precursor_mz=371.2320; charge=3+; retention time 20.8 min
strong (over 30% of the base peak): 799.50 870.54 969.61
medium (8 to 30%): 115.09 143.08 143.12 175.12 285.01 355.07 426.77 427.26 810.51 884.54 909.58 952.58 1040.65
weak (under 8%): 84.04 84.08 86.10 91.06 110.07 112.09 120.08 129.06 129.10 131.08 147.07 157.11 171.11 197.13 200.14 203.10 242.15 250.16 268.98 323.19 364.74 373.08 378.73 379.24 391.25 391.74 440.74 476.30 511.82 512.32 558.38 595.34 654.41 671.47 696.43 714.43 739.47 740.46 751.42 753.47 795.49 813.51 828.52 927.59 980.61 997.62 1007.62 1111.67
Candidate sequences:
1. AAVAAVAARRR, probable
Modifications: none
Chemical formula: C46H86N20O12
Mass error: +0.7 ppm
Intensity explained: 61%
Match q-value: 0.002
Source protein: Neutral alpha-glucosidase AB (GANAB, Q14697)
Species: Homo sapiens
Neutral mass: 1110.674 Da
Order not shown by the fragments: V6-R10
Annotation:
* 112.09 = imm. R-NH3
* 115.09 = a2
* 143.08 = b2
* 143.12 = AV-CO internal
* 157.11 = y1-H2O
* 171.11 = AV internal
* 175.12 = y1
* 242.15 = b3
* 364.74 = y6^2
* 391.74 = y7-NH3^2
* 427.26 = y8-NH3^2
* 512.32 = y10-NH3^2
* 799.50 = y7
* 870.54 = y8
* 952.58 = y9-NH3
* 969.61 = y9
* 1040.65 = y10

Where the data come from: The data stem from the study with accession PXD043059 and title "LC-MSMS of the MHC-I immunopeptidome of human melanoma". The sample comes from Homo sapiens. The sample: extract: MHC class I immunoprecipitated peptides. Sample preparation did not include digestion with a protease. Analysis was carried out on orbitrap.